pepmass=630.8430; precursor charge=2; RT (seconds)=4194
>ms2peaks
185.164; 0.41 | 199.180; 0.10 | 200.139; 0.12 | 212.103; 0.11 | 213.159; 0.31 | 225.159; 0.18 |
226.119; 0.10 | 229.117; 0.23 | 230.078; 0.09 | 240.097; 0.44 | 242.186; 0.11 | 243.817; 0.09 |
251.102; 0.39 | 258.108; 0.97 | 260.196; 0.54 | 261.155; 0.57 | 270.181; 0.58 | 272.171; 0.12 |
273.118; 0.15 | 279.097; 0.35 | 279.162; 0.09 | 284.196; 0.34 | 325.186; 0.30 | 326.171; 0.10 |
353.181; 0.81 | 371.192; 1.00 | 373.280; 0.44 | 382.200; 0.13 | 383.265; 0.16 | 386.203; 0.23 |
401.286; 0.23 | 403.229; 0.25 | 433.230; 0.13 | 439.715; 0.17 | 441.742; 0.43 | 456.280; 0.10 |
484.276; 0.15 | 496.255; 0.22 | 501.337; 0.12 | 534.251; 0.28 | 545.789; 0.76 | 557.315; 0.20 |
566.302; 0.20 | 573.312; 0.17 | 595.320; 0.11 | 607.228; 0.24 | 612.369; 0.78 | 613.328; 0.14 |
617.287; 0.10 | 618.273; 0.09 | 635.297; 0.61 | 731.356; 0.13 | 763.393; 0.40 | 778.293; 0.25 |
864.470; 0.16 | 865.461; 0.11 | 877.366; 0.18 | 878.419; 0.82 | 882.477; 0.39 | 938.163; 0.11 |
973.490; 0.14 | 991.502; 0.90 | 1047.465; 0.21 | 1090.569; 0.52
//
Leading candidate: AVVLDKTSADGGK (high)
Precursor error: -0.5 ppm | Matched intensity: 35% | Bond coverage: 8 of 12 | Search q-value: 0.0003 | Precursor neutral mass: 1259.671 Da | Peptide ends: one end was not made by the enzyme
Fragment matches:
230.078 → int DGG
242.186 → a(3)
261.155 → y(3)
270.181 → b(3)
382.200 → y(8)++
383.265 → b(4)
439.715 → y(9)++
456.280 → int VLDK
496.255 → y(10)++
534.251 → y(6)
545.789 → y(11)++
595.320 → y(12)++
617.287 → y(7)-H2O
618.273 → y(7)-NH3
635.297 → y(7)
763.393 → y(8)
878.419 → y(9)
973.490 → y(10)-H2O
991.502 → y(10)
1090.569 → y(11)

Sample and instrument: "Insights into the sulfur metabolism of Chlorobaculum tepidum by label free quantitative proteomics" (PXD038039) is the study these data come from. The sample material stems from Chlorobaculum tepidum TLS. Experimental condition: material: whole cell lysate; time: 40 hours post incubation. The peptides result from digestion with trypsin. Fragment ions were generated by HCD.